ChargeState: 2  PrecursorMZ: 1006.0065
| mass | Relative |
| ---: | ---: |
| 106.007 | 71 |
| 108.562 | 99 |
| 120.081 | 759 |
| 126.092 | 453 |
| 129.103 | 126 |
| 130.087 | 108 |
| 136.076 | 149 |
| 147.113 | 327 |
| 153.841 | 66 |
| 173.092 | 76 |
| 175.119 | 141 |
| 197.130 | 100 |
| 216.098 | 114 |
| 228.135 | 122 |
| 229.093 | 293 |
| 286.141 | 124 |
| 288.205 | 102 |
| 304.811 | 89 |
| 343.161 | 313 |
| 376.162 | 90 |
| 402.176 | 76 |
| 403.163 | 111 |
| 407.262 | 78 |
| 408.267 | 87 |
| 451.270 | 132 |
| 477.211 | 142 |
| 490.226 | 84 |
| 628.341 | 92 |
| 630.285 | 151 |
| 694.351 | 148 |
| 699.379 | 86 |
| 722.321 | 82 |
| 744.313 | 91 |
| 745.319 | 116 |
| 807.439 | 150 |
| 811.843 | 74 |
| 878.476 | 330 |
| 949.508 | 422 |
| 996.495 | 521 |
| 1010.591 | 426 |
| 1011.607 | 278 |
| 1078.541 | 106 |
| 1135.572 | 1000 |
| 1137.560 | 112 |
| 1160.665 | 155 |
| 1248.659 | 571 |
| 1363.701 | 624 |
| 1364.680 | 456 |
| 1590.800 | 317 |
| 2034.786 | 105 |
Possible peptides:
* QSGFGK[Carbamyl]DLGEAALNEYLR (low, 60%)
* [Carbamyl]-QSGFGKDLGEAALNEYLR (very low, 30%)
The peaks do not settle the modification site.
Taxon: Homo sapiens
Peak annotations for the leading candidate: imm. F = 120.081; imm. Y = 136.076; y1 = 175.119; b2 = 216.098; internal LN = 228.135; internal DLG = 286.141; y2 = 288.205; b4-H2O = 402.176; b4-NH3 = 403.163; y3 = 451.270; b5 = 477.211; y5 = 694.351; b7-H2O = 745.319; y6 = 807.439; y7 = 878.476; y8 = 949.508; y9 = 1078.541; y10 = 1135.572; y11 = 1248.659; y12 = 1363.701

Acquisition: Species sampled: Homo sapiens. The digesting enzyme was trypsin. MS2 fragmentation method: HCD.